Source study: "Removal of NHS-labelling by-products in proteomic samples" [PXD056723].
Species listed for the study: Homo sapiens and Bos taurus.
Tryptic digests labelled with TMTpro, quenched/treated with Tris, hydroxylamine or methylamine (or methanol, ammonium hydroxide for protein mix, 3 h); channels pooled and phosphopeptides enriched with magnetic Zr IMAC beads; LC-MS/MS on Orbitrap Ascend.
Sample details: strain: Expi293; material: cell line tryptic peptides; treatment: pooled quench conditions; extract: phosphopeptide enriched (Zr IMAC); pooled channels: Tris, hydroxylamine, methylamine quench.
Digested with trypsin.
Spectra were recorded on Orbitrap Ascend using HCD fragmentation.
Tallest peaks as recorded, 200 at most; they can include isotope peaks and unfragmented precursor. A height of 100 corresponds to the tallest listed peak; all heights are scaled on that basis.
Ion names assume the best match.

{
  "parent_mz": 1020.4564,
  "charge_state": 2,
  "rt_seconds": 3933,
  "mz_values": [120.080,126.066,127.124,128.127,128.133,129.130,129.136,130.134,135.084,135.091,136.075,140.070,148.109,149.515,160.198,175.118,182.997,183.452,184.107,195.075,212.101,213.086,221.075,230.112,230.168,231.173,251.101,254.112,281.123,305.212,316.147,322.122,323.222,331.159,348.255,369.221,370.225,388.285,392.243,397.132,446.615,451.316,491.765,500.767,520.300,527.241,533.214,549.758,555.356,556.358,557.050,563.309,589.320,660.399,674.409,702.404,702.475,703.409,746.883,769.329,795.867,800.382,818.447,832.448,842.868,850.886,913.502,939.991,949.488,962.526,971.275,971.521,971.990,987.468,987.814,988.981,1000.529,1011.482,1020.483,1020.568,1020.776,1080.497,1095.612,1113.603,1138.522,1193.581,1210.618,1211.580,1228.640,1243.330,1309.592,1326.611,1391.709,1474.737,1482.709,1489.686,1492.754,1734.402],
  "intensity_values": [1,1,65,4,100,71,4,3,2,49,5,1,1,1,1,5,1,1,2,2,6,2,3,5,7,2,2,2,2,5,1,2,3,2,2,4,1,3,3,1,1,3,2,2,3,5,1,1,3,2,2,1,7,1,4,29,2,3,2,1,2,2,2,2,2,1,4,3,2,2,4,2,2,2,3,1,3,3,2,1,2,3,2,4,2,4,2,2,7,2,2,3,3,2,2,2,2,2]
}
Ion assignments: y2 +SD 221.075, y3 +T 322.122, b1 +[TMTpro]-S 392.243, b2 +Q 520.300, b4 +S[Phospho]L 800.382, b6 +PN 1011.482, b8 +SL 1211.580, b9 +D 1326.611, b10 +Y 1489.686, y5-H2O 533.214, b3-H3PO4 589.320, b4-H3PO4 702.404, b6-H3PO4 913.502, b7-H3PO4 1000.529, b7-H2O 1080.497, b8-H3PO4 1113.603, b8-H2O 1193.581, b9-H3PO4 1228.640, b9-NH3 1309.592, b10-H3PO4 1391.709, b11-H3PO4 1492.754, PN-CO internal 184.107, PN internal 212.101, TQ internal 230.112, SLD internal 316.147, TQT internal 331.159, PNSLD internal 527.241, immonium Y 136.075, whole tag 305.212, reporter ion 127.124, reporter ion 128.127, reporter ion 128.133, reporter ion 129.130, reporter ion 129.136, reporter ion 130.134, b4-H3PO4+i 703.409
Likeliest peptide: [TMTpro]-SQS[Phospho]LPNSLDYTQTSD, confident
Mods: a TMTpro tag on the N-terminus and phosphorylation on S3
Molecular formula: C76[13C]7H132N19[15N]2O36P
Mass error: -3.7 ppm
Explained intensity: 68%
Measured neutral mass: 2038.898 Da
Cleavage: one end was not made by the enzyme
Residues whose order the peaks leave open: S3-L4, P5-N6, S7-L8, T11-Q12, S14-D15